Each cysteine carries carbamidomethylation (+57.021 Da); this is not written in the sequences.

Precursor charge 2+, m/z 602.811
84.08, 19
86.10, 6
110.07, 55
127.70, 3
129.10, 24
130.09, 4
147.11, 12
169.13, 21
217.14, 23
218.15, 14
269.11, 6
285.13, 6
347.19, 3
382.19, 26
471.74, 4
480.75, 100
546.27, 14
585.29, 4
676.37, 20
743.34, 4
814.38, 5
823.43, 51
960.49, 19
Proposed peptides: {"LMHFSK[GG]EAK": "99%"}
Theoretical neutral mass: 1203.6070 Da | Protein: Cis-aconitate decarboxylase (Acod1, P54987) | Location: 144-152 | Measured neutral mass: 1203.607 Da | Residues the ladder does not order: S5-K6
Peaks accounted for: 84.08 -> immonium K-NH3 | 86.10 -> immonium L/I | 110.07 -> immonium H | 129.10 -> y1-H2O | 130.09 -> y1-NH3 | 147.11 -> y1 | 217.14 -> a2 | 218.15 -> y2 | 269.11 -> MH internal | 285.13 -> HF internal | 347.19 -> y3 | 382.19 -> b3 | 471.74 -> y7-H2O^2 | 480.75 -> y7^2 | 546.27 -> y8^2 | 676.37 -> y5 | 823.43 -> y6 | 960.49 -> y7

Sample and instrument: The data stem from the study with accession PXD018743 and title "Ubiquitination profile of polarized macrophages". Sampled organism(s): Mus musculus. Conditions of this sample: material: macrophages; treatment: lipopolysaccharide; extract: K-ε-GG ubiquitin remnant peptide enrichment. The peptides come from proteins digested with trypsin. Run on Q Exactive, fragmented with HCD.